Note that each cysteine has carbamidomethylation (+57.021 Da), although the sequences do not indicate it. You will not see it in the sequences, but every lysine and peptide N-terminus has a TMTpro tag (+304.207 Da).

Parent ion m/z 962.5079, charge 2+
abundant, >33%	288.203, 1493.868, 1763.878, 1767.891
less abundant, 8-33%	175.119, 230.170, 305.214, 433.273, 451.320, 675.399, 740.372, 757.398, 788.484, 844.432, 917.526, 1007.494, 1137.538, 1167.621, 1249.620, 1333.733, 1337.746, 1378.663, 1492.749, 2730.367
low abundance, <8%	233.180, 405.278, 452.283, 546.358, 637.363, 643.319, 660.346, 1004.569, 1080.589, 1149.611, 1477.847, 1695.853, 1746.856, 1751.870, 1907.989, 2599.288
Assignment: QLEIEYSPPPQYR
Match probability: 0.99
Runners-up: none
Modifications: only the fixed ones | Formula: C82[13C]7H135N19[15N]2O26 | Monoisotopic mass: 1923.0063 Da | Precursor mass error: -2.6 ppm | Bond coverage: 9 of 12 | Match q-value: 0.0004 | Protein: Small ribosomal subunit protein uS15m (MRPS15, A0A9F2R9N1) | Location: 114-126 | Order taken from the database: P9-Y12
Explained peaks: 175.119: y1, 305.214: intact tag, 405.278: a1, 433.273: b1, 546.358: b2, 643.319: y5-NH3, 660.346: y5, 675.399: b3, 740.372: y6-NH3, 757.398: y6, 788.484: b4, 844.432: y7, 917.526: b5, 1007.494: y8, 1080.589: b6, 1149.611: b7-H2O, 1167.621: b7, 1249.620: y10, 1378.663: y11

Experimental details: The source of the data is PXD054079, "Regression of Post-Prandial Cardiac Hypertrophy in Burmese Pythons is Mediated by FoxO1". Organism: Python bivittatus. Recorded for this sample: material: heart ventricle tissue; mixed: pooled feeding timepoints (TMT multiplex). Enzyme used for proteolysis: trypsin. These spectra were measured on Q Exactive HF-X. These are deconvoluted peaks, so an ion of higher charge, the precursor included, can appear at its 1+ m/z.